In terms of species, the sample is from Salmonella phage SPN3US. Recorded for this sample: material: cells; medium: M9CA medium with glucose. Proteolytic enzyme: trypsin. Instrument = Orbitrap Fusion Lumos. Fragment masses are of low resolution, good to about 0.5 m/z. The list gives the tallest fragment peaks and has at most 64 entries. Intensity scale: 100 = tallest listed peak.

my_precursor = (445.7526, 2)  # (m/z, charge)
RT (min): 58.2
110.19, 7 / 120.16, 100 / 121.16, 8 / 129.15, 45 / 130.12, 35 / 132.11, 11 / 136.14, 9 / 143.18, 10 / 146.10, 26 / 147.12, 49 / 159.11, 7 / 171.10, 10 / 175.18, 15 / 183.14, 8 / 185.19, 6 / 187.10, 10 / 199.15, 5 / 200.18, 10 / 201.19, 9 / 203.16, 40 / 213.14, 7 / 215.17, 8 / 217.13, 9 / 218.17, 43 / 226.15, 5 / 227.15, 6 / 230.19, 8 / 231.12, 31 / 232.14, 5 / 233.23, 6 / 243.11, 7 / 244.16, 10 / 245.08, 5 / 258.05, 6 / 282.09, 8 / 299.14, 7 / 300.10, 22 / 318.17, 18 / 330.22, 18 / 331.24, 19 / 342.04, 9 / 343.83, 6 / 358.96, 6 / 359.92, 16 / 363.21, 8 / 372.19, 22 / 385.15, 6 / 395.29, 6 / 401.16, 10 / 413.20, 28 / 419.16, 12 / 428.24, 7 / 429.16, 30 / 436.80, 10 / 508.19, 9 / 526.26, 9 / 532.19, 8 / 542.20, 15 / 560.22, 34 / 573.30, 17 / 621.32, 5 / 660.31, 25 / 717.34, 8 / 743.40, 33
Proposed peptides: {"(+26)-FGSELLAK": "85%"}
Calculated mass: 889.4909 Da; Matched intensity: 56%; Bonds covered: 6 of 7; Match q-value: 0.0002; Stretches of unproven order: E4-L5
Identified fragments:
mz,ion
120.16,imm. F
147.12,y(1)
129.15,y(1)-H2O
218.17,y(2)
203.16,a(2)
560.22,b(5)
231.12,b(2)
429.16,b(4)-H2O
146.10,a(1)
660.31,y(6)
300.10,b(3)-H2O
331.24,y(3)
318.17,b(3)
573.30,y(5)
542.20,b(5)-H2O
419.16,a(4)
436.80,p-H2O++
200.18,y(2)-H2O
717.34,y(7)
213.14,b(2)-H2O